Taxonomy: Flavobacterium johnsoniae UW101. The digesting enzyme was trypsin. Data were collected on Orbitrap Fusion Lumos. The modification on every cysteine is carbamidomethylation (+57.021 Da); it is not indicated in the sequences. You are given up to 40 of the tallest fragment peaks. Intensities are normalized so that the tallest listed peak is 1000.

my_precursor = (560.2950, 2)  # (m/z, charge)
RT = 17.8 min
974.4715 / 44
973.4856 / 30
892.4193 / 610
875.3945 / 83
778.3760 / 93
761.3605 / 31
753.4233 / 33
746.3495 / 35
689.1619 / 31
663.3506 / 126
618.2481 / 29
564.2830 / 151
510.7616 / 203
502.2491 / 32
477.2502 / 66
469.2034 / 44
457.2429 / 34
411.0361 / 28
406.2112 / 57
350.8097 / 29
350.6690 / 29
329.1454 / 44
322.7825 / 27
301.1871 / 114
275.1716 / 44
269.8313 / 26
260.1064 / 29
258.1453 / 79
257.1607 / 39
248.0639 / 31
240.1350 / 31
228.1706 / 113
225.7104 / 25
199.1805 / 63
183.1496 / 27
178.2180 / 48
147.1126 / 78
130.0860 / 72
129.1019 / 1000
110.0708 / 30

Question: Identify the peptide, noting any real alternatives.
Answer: VKNDVSAMQK
Conf.: 99%

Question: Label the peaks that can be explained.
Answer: y1 (147.1126) | y2 (275.1716) | y3 (406.2112) | y4 (477.2502) | y5 (564.2830) | y6 (663.3506) | y7 (778.3760) | y8 (892.4193) | y9++ (510.7616) | b2 (228.1706) | b4 (457.2429) | b9 (973.4856) | y1-H2O (129.1019) | y1-NH3 (130.0860) | y2-H2O (257.1607) | y2-NH3 (258.1453) | y8-NH3 (875.3945) | y9-NH3++ (502.2491) | internal-MQ (260.1064) | internal-NDV (329.1454)